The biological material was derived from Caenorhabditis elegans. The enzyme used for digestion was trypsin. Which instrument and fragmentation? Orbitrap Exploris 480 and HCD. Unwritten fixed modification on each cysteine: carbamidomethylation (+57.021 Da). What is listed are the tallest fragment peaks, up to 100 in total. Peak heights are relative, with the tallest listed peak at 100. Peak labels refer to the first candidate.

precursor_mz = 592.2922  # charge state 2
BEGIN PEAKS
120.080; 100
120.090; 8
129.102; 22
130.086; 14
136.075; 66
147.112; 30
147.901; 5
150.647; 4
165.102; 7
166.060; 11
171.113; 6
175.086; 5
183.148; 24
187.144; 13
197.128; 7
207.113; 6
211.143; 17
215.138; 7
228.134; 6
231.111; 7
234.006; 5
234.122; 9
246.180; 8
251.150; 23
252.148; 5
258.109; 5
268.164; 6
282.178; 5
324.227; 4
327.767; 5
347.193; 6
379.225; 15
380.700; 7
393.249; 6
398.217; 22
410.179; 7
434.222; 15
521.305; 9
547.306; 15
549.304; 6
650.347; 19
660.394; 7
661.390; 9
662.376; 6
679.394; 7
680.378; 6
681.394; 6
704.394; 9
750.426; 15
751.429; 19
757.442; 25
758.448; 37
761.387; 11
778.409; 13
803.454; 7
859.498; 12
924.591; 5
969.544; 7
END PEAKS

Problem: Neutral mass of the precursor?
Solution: Multiplying (m/z − 1.00728) by 2 gives a neutral mass of 1182.570 Da.

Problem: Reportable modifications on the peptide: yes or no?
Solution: Yes - cyclisation to pyroglutamate on the N-terminus.

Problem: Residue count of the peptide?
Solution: Its length is 9 residues.

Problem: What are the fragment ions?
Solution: 147.112 -> y1 +K, 246.180 -> y2 +V, 393.249 -> y3 +F, 521.305 -> y4 +Q, 650.347 -> y5 +E, 778.409 -> y6 +Q, 129.102 -> y1-H2O, 130.086 -> y1-NH3, 380.700 -> y6-H2O++, 231.111 -> a2, 120.080 -> imm F

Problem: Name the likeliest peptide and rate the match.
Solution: [-17.0265]-QFFQEQFVK (99%)

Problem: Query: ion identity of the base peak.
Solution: The signal at m/z 120.080 corresponds to imm F, namely the immonium ion of phenylalanine.